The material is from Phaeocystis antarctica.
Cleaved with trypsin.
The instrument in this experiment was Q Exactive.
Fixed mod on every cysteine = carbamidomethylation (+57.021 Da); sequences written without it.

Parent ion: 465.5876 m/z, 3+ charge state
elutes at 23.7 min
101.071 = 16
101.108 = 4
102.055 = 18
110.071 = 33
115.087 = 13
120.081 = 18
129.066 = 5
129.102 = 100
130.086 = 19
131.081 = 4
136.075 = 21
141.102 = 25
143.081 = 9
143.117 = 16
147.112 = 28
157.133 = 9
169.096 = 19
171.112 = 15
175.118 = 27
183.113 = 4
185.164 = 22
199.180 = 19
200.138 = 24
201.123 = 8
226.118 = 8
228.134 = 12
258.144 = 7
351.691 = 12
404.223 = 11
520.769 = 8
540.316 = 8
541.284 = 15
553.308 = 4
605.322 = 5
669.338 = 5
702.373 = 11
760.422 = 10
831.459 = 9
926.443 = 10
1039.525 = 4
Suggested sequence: KNILEQQHQTR [high, 99%]
Modified residues: none
Elemental formula: C58H99N21O19
Calculated monoisotopic mass: 1393.7426 Da
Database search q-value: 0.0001
Annotated peaks:
- 175.118: y1
- 404.223: y3
- 541.284: y4
- 669.338: y5
- 926.443: y7
- 1039.525: y8
- 226.118: b2-NH3
- 101.108: a1
- 101.071: imm Q
- 102.055: imm E
- 110.071: imm H